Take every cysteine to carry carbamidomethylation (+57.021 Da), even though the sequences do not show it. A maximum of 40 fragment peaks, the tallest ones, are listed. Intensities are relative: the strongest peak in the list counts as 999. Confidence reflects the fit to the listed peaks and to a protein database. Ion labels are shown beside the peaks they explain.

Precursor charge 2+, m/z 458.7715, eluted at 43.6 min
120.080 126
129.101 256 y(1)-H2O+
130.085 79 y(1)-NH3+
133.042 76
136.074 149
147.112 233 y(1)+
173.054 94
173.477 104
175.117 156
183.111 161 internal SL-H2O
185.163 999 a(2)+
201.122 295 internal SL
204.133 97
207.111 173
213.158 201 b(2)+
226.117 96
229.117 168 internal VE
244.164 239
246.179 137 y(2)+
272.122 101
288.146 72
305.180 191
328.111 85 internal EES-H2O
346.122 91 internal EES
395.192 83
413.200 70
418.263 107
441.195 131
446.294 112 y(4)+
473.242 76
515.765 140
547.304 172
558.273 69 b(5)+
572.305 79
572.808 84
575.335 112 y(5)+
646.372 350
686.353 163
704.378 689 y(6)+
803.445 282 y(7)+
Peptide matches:
1. LVEESLVK [0.99]
Modifications: none; Monoisotopic mass: 915.5277 Da; Protein: Catenin alpha-1 (H4Q32_021088, A0ABQ8M2X5); Protein positions: 53-60; Precursor neutral mass: 915.528 Da; Residues whose order the peaks leave open: none
Looks chimeric with: DGVVEITGK, 2+, precursor 459.25. Ions: b(2)+ 173.05, y(2)+ 204.13, b(3)+ 272.12, y(3)+ 305.18, y(4)+ 418.26, y(5)+ 547.30, y(6)+ 646.37

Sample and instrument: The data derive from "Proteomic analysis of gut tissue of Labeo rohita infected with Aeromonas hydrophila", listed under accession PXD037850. The sample derives from Labeo rohita. Sample details: material: intestine tissue; treatment: vehicle (PBS injection); time: 48 hours post infection. Protease: trypsin. The mass spectrometer used was Orbitrap Fusion, with HCD as the fragmentation method.